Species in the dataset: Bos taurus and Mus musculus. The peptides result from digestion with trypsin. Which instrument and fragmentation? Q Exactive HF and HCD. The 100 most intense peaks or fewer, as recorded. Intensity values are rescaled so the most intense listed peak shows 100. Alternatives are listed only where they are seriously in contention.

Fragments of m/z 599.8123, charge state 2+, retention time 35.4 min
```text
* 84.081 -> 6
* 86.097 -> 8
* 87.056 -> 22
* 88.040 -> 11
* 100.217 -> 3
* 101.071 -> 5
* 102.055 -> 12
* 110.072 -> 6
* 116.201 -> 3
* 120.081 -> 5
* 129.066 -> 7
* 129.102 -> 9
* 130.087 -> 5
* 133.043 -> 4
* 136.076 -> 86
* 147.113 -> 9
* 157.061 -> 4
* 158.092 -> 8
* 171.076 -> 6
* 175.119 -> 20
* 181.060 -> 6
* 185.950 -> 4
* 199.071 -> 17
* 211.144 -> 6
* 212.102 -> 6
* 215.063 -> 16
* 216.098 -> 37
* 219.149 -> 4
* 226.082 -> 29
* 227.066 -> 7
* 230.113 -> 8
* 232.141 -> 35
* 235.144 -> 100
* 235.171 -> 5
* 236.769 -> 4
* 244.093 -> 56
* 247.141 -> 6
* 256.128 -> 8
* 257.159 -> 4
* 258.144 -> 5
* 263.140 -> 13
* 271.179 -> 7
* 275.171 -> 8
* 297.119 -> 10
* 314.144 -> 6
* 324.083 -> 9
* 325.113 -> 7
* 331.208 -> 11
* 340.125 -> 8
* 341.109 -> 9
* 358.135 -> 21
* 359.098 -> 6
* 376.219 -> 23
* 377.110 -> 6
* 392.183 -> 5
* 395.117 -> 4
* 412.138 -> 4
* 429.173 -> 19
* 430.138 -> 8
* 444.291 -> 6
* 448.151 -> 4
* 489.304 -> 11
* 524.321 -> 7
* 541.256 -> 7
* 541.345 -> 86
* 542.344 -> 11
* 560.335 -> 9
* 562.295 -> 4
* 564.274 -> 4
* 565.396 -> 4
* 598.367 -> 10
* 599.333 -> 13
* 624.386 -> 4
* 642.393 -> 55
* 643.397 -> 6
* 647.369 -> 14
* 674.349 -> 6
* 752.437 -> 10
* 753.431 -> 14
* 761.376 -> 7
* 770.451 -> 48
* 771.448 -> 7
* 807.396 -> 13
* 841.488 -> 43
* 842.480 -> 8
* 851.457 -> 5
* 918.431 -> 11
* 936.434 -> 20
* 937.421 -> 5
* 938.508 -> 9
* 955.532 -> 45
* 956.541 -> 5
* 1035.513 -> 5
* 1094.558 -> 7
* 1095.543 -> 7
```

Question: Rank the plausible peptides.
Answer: NENAQTPLVGR
Reliability: 99%

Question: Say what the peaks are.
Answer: 86.097: imm(L/I), 87.056: a1, 101.071: imm(Q), 102.055: imm(E), 158.092: y1-NH3, 175.119: y1, 211.144: internal PL, 212.102: internal QT-H2O, 216.098: a2, 226.082: b2-H2O, 227.066: b2-NH3, 230.113: internal QT, 232.141: y2, 244.093: b2, 271.179: y5²⁺, 314.144: internal NAQ, 331.208: y3, 340.125: b3-H2O, 341.109: b3-NH3, 358.135: b3, 429.173: b4, 444.291: y4, 524.321: y5-NH3, 541.345: y5, 542.344: y5 isotope, 624.386: y6-H2O, 642.393: y6, 643.397: y6 isotope, 752.437: y7-H2O, 753.431: y7-NH3, 770.451: y7, 771.448: y7 isotope, 841.488: y8, 938.508: y9-NH3, 955.532: y9, 956.541: y9 isotope
Probable second peptide in the scan: YVEC(cam)SALTQK, charge 2, m/z 599.79; its peaks: 147.113: y1, 263.140: b2, 275.171: y2, 376.219: y3, 392.183: b3, 489.304: y4, 647.369: y6, 1035.513: y9